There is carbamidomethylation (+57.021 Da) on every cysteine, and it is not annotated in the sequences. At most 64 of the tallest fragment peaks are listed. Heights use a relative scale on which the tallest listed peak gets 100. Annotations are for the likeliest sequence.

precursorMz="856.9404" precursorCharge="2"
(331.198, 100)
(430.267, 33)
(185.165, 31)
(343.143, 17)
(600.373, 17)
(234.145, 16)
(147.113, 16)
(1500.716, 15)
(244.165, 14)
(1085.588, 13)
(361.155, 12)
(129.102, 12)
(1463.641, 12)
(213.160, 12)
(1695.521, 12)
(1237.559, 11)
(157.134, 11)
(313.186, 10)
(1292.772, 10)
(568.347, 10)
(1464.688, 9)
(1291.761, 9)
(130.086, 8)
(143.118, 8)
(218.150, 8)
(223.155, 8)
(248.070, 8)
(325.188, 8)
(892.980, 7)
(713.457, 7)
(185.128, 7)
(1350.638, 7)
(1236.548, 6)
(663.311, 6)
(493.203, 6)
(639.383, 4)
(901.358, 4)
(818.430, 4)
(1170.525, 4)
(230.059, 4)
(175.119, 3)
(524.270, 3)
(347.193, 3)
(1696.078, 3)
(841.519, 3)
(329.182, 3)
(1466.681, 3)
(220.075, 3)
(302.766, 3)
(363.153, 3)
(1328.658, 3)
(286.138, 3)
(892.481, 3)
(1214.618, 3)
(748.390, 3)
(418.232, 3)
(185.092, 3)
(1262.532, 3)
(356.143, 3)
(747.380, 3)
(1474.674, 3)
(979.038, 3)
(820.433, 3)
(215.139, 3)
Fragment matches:
- 147.113: y1 +K
- 234.145: y2 +S
- 331.198: y3 +P
- 430.267: y4 +V
- 600.373: y6 +GI
- 713.457: y7 +I
- 841.519: y8 +Q
- 1085.588: y10 +DE
- 1214.618: y11 +E
- 1328.658: y12 +N
- 1500.716: y14 +GD
- 213.160: b2 +VL
- 1170.525: b11
- 129.102: y1-H2O
- 130.086: y1-NH3
- 313.186: y3-H2O
- 185.165: a2
- 185.092: int(PS)
- 286.138: int(LGD)
Top hit: VLGDNEDEQIGIVPSK
How sure: 99%
Elemental formula: C73H121N19O28
Intensity explained: 53%
Bond coverage: 12 of 15
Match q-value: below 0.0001
Observed mass: 1711.866 Da
Residues whose order the peaks leave open: V1-L2, G3-D4, D7-E8

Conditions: The sample was taken from Drosophila melanogaster. Sample details: material: flight muscle. Proteolytic enzyme: trypsin. The mass spectrometer used was Q Exactive HF, with HCD as the fragmentation method.